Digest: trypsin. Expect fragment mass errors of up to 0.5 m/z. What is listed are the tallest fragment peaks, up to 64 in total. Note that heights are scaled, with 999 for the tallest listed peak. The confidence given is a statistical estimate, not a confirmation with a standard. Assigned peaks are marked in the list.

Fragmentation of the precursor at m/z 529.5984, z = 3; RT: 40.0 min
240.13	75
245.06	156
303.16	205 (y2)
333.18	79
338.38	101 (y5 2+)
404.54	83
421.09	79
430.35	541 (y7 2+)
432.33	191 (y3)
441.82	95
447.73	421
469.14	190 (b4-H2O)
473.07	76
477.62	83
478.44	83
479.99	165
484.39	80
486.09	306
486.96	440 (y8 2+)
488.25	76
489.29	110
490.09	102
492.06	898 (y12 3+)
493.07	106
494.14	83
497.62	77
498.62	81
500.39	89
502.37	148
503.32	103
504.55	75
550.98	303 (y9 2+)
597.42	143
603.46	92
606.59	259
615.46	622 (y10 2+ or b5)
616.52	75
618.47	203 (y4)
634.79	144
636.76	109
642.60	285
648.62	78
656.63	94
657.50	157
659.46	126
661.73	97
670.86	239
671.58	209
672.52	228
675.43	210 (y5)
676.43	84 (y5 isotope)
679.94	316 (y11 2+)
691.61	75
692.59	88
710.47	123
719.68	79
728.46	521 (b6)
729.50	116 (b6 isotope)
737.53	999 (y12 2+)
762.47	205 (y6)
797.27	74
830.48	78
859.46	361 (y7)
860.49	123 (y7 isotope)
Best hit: (ac)-ADEEKLPSGWEKR
Assignment confidence: 99%
Mods: acetylation on the N-terminus
Elemental formula: C69H107N19O24
Calculated monoisotopic mass: 1585.7736 Da
Matched intensity: 54%
Bond coverage: 10 of 12
Protein's organism: Rattus norvegicus
Precursor neutral mass: 1585.773 Da
Stretches of unproven order: K12-R13